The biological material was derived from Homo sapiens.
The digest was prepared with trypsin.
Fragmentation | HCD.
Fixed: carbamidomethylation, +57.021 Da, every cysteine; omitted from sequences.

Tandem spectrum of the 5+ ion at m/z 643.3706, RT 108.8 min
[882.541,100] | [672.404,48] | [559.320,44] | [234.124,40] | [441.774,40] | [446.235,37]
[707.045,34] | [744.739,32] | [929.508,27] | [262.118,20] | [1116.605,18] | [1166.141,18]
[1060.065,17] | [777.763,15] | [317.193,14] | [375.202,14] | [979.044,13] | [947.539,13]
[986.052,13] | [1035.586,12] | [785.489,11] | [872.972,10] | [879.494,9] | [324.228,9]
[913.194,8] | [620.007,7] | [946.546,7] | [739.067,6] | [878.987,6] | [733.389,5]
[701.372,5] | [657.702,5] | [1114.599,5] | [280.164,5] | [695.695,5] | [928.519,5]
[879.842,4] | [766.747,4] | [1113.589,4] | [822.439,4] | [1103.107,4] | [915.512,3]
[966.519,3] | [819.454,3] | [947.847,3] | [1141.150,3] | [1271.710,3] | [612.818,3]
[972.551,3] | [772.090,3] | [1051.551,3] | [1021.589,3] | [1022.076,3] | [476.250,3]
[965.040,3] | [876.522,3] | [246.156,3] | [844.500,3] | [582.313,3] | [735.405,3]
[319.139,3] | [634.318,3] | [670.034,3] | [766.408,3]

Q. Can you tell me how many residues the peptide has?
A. Length: 29 residues.

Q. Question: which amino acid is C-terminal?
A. R, arginine.

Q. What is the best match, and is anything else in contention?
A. NFLTTAIRPHGIFGPRDPQLVPILIEAAR
Confidence in the match: very likely
Alternatives: n/a

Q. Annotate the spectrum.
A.
a2	234.124
y2	246.156
b2	262.118
y5(2+)	280.164
y3	317.193
PIL internal	324.228
b3	375.202
y8(2+)	441.774
y4	446.235
b4	476.250
y5	559.320
y6	672.404
b19(3+)	707.045
b20(3+)	744.739
b21(3+)	777.763
y7	785.489
y15(2+)	844.500
y8	882.541
y25(3+)	913.194
y17(2+)	946.546
b19-17(2+)	1051.551
b19(2+)	1060.065
b20(2+)	1116.605
b21(2+)	1166.141

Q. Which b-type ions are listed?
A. b2, b3, b4, b19, b20 and b21.